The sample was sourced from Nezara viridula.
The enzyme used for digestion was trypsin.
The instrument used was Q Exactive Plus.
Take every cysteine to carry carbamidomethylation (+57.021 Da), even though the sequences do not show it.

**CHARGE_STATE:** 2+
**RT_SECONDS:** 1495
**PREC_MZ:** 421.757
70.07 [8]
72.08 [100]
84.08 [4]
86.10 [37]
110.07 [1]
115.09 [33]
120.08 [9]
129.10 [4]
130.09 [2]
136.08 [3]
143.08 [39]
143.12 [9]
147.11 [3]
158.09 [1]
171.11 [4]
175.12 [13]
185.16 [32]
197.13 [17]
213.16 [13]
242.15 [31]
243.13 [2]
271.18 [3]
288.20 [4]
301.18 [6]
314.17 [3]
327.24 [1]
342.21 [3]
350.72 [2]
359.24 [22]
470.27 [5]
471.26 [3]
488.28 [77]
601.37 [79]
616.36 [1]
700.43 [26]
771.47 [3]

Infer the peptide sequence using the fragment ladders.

The precursor has m/z 421.757 and charge 2+, which gives a neutral mass of 841.499 Da.

Take water plus a proton (19.018) as the start and read the y series from the C-terminus:
y1 175.12: +156.10 = R
y2 288.20: +113.08 = L/I
y3 359.24: +71.04 = A
y4 488.28: +129.04 = E
y5 601.37: +113.09 = L/I
y6 700.43: +99.06 = V
y7 771.47: +71.04 = A
Interval from the last y ion to the full peptide (MH+): 71.04 = A

b-ion series, N-terminus onward, starting at 1.007 (a proton):
b2 143.08: +142.07 = maybe A + A
b3 242.15: +99.07 = V

Assigned peptide AAVIEALR, theoretical mass 841.502 Da. The steps do not tell L from I, so the letters chosen there are not shown by the ladders.

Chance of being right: 0.99
Fragment annotation: [(72.08, "immonium V"), (601.37, "y5"), (488.28, "y4"), (143.08, "b2"), (86.10, "immonium L/I"), (115.09, "a2"), (185.16, "int VI-CO"), (242.15, "b3"), (700.43, "y6"), (359.24, "y3"), (213.16, "int VI"), (175.12, "y1"), (143.12, "int AV-CO"), (301.18, "y5^2"), (470.27, "y4-H2O"), (288.20, "y2"), (171.11, "int AV"), (771.47, "y7"), (271.18, "y2-NH3"), (314.17, "int IEA"), (350.72, "y6^2"), (243.13, "int IE"), (158.09, "y1-NH3")]